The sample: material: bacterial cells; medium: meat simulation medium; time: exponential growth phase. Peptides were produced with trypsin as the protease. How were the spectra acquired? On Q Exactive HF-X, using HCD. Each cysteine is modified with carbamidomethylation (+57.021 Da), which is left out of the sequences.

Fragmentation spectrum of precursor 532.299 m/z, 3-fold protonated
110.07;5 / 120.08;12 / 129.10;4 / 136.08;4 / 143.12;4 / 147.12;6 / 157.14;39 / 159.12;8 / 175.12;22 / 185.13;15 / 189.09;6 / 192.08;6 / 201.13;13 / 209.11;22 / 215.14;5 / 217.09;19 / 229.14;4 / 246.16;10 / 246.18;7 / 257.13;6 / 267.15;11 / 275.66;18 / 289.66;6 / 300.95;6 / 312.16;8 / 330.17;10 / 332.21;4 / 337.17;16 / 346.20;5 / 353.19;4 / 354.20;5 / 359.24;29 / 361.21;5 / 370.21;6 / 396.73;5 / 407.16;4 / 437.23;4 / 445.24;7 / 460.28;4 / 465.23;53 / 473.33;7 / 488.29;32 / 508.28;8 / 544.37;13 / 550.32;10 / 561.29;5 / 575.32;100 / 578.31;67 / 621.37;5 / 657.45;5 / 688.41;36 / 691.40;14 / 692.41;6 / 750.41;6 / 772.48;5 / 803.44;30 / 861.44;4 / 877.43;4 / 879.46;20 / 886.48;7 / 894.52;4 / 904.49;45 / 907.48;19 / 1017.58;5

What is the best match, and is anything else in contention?
* AHQQILTDLSELAR (secure)

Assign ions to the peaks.
y5 at 575.32, b5 at 578.31, b4 at 465.23, y8 at 904.49, y6 at 688.41, y4 at 488.29, y7 at 803.44, y3 at 359.24, y1 at 175.12, b2 at 209.11, internal TD at 217.09, b8 at 907.48, b3 at 337.17, b6 at 691.40, internal LS at 201.13, internal LTD at 330.17, a5 at 550.32, y2 at 246.16, internal LTD-H2O at 312.16, b8-H2O²⁺ at 445.24, y8-H2O at 886.48, internal TD-CO at 189.09, internal QQ at 257.13, b5²⁺ at 289.66, internal QQI at 370.21, y9 at 1017.58, internal LT at 215.14, b7²⁺ at 396.73, b5-NH3 at 561.29, imm H at 110.07, b6²⁺ at 346.20, y2-NH3 at 229.14, a4 at 437.23
Probably mixed in: AIEEIFDVK (2+), giving y1 at 147.12, b2 at 185.13, y2 at 246.18, y3 at 361.21, y4 at 508.28, y5 at 621.37, y6 at 750.41, y7 at 879.46